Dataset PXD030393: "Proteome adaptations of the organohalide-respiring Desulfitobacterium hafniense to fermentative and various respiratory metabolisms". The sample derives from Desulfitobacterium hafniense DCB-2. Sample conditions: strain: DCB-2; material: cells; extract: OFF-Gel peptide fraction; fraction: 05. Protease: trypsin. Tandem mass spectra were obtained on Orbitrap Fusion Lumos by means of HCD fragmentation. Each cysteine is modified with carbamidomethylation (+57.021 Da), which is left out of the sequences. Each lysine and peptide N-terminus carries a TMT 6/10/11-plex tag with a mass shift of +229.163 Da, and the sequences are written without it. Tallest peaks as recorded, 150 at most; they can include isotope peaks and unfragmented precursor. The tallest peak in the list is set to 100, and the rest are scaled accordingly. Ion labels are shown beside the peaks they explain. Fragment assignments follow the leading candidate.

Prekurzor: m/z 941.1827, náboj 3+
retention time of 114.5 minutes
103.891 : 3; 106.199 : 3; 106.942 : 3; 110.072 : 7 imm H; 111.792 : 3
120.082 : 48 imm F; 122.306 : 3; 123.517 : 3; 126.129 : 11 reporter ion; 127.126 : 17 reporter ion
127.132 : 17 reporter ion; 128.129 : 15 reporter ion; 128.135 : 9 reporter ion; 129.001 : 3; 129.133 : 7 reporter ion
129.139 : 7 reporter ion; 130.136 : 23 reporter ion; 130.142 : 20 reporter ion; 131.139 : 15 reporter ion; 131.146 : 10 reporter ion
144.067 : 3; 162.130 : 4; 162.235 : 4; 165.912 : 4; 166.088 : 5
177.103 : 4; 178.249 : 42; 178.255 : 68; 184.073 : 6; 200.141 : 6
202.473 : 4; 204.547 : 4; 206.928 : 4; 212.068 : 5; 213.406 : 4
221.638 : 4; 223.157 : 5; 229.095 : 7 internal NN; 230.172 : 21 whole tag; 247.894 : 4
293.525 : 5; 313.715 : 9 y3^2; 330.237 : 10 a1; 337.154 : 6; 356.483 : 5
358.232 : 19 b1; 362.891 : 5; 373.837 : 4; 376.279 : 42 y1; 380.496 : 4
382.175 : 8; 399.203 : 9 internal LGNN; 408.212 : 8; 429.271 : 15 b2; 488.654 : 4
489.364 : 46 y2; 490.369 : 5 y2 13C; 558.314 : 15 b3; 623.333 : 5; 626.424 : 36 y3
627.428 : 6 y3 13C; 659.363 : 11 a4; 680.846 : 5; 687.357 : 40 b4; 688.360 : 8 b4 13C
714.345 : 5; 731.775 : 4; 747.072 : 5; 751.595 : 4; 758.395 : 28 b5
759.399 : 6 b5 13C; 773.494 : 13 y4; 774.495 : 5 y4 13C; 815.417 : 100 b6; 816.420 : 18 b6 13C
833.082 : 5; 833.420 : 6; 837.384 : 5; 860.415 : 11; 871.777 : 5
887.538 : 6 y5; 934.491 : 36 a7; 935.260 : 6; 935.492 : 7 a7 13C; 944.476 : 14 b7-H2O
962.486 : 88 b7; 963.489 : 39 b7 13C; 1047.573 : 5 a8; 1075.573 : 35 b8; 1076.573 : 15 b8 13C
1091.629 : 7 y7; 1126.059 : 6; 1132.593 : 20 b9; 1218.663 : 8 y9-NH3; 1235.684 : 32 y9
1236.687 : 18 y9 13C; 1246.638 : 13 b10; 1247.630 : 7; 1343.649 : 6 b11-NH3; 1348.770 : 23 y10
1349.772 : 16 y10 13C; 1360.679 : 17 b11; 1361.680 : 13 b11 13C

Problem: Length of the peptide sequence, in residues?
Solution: Peptide length = 22 residues.

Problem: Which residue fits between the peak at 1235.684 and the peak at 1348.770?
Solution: Subtraction gives 113.086, which matches the residue mass of leucine or isoleucine (L/I) (113.084).

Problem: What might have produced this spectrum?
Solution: QAEEAGFLGNNILGSGFNFHLK
Confidence: 99%

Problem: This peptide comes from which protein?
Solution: NADH dehydrogenase (Quinone) (Dhaf_1397, B8FNS8), residues 253 to 274.

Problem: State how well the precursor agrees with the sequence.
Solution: Calculation gives m/z 941.1728, hence an error of +10.6 ppm.

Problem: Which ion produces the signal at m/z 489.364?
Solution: The ion observed at m/z 489.364 is y2. It represents the last 2 residues (LK), charge 1+.

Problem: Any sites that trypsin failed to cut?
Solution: None were missed.